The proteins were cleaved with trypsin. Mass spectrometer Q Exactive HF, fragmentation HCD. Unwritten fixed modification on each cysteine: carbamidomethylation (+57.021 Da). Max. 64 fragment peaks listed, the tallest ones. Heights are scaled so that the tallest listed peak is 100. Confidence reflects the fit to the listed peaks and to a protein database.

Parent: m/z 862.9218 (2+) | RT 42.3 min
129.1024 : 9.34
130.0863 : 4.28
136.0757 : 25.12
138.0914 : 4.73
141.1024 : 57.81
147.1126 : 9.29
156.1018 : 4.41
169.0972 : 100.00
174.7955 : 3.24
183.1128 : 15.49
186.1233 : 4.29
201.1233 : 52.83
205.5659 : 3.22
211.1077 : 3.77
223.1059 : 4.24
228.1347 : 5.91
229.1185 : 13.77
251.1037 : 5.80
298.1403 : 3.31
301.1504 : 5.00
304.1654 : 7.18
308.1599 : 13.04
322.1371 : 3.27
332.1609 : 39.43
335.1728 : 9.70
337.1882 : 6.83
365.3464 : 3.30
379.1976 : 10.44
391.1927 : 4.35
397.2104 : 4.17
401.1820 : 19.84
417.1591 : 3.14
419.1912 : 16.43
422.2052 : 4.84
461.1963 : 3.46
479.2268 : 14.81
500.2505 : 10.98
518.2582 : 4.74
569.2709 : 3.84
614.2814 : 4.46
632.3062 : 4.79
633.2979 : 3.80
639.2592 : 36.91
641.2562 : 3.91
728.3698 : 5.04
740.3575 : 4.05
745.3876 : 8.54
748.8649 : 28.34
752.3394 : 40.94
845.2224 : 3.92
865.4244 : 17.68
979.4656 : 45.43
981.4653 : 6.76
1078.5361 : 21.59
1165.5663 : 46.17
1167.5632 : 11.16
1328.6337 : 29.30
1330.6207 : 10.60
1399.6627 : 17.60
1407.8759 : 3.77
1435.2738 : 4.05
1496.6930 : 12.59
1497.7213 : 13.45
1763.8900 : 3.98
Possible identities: {"EVPAYSVNIICGSGMK": 0.99}
Elemental formula: C74H121N19O24S2
Theoretical neutral mass: 1723.8273 Da
Mass error: +1.0 ppm
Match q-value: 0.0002
Neutral mass: 1723.829 Da
Peptide ends: one end was not made by the enzyme
Assignments:
  129.10 y1-H2O
  130.09 y1-NH3
  136.08 imm. Y
  141.10 PA-CO internal
  147.11 y1
  169.10 PA internal
  201.12 a2
  211.11 b2-H2O
  223.11 YS-CO internal
  228.13 NI internal
  229.12 b2
  251.10 YS internal
  301.15 SVN internal
  308.16 b3-H2O
  322.14 AYS internal
  332.16 PAY internal
  335.17 y3
  379.20 b4-H2O
  397.21 b4
  419.19 PAYS internal
  422.21 y4
  479.23 y5
  518.26 PAYSV internal
  632.31 PAYSVN internal
  639.26 y6
  740.36 y14-NH3^2+
  748.86 y14^2+
  752.34 y7
  865.42 y8
  979.47 y9
  1078.54 y10
  1165.57 y11
  1328.63 y12
  1399.66 y13